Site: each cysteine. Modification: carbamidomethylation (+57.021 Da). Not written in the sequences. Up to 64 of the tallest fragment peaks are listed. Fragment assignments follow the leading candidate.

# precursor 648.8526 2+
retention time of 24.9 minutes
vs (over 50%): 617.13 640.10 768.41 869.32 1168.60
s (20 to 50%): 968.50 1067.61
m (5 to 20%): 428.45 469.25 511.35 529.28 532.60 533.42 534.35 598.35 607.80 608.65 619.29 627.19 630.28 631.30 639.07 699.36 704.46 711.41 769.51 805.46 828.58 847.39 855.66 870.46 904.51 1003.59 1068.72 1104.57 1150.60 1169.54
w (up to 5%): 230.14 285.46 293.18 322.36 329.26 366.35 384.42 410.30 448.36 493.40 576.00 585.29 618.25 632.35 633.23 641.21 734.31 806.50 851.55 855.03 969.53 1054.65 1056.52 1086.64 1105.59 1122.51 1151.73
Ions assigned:
322.36: y2
469.25: y3
598.35: y4
711.41: y5
768.41: y6
869.32: y7
968.50: y8
1067.61: y9
1168.60: y10
230.14: b2
329.26: b3
428.45: b4
529.28: b5
699.36: b7
828.58: b8
1122.51: b10
1150.60: y10-18
410.30: b4-18
511.35: b5-18
1104.57: b10-18
640.10: precursor-18^2
769.51: y6 isotope
870.46: y7 isotope
969.53: y8 isotope
1068.72: y9 isotope
1151.73: y10-18 isotope
1169.54: y10 isotope
Shortlist:
1. KTVVTGIEM(ox)FR: 0.99
Modifications: oxidation on M9 | Calculated mass: 1295.6908 Da | Precursor error: -0.1 ppm | Matched intensity: 61% | Measured neutral mass: 1295.691 Da | Stretches of unproven order: none

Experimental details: The study's record names Acetobacterium wieringae and Anaerotignum neopropionicum DSM 3847. Digestion enzyme: trypsin. Setup: LTQ Orbitrap, CID. Fragment tolerance: 0.5 m/z.